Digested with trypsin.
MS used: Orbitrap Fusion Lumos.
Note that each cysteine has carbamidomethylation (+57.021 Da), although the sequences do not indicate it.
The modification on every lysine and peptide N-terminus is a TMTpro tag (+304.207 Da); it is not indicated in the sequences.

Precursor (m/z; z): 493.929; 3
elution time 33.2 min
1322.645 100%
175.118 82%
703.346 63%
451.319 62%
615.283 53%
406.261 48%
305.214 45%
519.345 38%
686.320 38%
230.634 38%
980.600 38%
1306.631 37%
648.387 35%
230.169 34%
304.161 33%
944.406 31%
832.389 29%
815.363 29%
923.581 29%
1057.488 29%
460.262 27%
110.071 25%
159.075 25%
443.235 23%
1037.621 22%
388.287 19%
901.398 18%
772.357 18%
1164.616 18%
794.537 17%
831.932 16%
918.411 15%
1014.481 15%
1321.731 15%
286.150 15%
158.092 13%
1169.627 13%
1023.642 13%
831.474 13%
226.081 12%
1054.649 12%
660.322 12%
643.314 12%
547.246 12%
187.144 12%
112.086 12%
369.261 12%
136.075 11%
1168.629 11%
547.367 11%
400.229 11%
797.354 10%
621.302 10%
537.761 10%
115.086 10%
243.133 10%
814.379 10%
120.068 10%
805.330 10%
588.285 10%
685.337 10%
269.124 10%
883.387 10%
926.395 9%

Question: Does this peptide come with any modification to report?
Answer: No, there is none to report.

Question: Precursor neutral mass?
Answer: The value is 1478.765 Da, the product of (m/z − 1.00728) and 3.

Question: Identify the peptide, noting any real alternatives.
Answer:
#1 TLEEAGDRER	0.99

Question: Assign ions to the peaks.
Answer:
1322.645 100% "n/a"
175.118 82% "y1"
703.346 63% "y6"
451.319 62% "n/a"
615.283 53% "y5-NH3"
406.261 48% "b1"
305.214 45% "cleaved tag"
519.345 38% "b2"
686.320 38% "y6-NH3"
230.634 38% "y3++"
980.600 38% "n/a"
1306.631 37% "n/a"
648.387 35% "b3"
230.169 34% "n/a"
304.161 33% "y2"
944.406 31% "y8-NH3"
832.389 29% "y7"
815.363 29% "y7-NH3"
923.581 29% "n/a"
1057.488 29% "y9-NH3"
460.262 27% "y3"
110.071 25% "n/a"
159.075 25% "n/a"
443.235 23% "y3-NH3"
1037.621 22% "n/a"
388.287 19% "n/a"
901.398 18% "n/a"
772.357 18% "n/a"
1164.616 18% "n/a"
794.537 17% "n/a"
831.932 16% "n/a"
918.411 15% "n/a"
1014.481 15% "n/a"
1321.731 15% "n/a"
286.150 15% "y2-H2O"
158.092 13% "y1-NH3"
1169.627 13% "n/a"
1023.642 13% "n/a"
831.474 13% "n/a"
226.081 12% "n/a"
1054.649 12% "n/a"
660.322 12% "n/a"
643.314 12% "n/a"
547.246 12% "n/a"
187.144 12% "n/a"
112.086 12% "imm(R-NH3)"
369.261 12% "n/a"
136.075 11% "n/a"
1168.629 11% "n/a"
547.367 11% "n/a"
400.229 11% "n/a"
797.354 10% "n/a"
621.302 10% "n/a"
537.761 10% "y9++"
115.086 10% "n/a"
243.133 10% "int. LE"
814.379 10% "y7-H2O"
120.068 10% "n/a"
805.330 10% "n/a"
588.285 10% "n/a"
685.337 10% "y6-H2O"
269.124 10% "n/a"
883.387 10% "n/a"
926.395 9% "n/a"

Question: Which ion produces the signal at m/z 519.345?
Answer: For m/z 519.345, the assignment is b2: the first 2 residues (TL), charge 1+.